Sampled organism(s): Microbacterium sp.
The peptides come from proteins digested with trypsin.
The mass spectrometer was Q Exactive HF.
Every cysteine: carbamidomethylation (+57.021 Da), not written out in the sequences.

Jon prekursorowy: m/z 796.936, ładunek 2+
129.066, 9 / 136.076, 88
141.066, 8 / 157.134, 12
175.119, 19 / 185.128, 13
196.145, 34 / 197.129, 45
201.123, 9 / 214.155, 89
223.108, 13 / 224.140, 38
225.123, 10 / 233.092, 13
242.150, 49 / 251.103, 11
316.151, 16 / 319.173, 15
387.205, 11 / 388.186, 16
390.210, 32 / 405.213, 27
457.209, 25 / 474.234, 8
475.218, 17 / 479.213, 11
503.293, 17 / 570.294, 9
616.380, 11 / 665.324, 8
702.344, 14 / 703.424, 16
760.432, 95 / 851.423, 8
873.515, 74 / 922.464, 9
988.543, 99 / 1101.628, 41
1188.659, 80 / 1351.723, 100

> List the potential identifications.
QLYSLDLGSLIAGSR
Estimated confidence: 0.99
Competing matches: -

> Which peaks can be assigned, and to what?
int AG (129.07) | Y immonium (136.08) | int IA-CO (157.13) | y1 (175.12) | int IA (185.13) | int SL (201.12) | a2 (214.16) | int YS-CO (223.11) | b2-H2O (224.14) | b2-NH3 (225.12) | int YS-H2O (233.09) | b2 (242.15) | int YS (251.10) | int SLD (316.15) | y3 (319.17) | b3-H2O (387.21) | b3-NH3 (388.19) | y4 (390.21) | b3 (405.21) | b4-H2O (474.23) | b4-NH3 (475.22) | int YSLD (479.21) | y5 (503.29) | y6 (616.38) | b6-H2O (702.34) | y8 (760.43) | y9 (873.52) | y10 (988.54) | y11 (1101.63) | y12 (1188.66) | y13 (1351.72)

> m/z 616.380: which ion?
The m/z 616.380 peak is y6, meaning the last 6 residues (LIAGSR), charge 1+.

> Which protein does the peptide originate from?
ATP-dependent Clp protease ATP-binding subunit (PWF71_14845, A0AAJ5VA97, Microbacterium maritypicum), residues 246 to 260 (shared; other genes: 1).

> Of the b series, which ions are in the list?
b2 and b3.

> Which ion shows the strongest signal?
m/z 1351.723 corresponds to y13, i.e. the last 13 residues (YSLDLGSLIAGSR), charge 1+.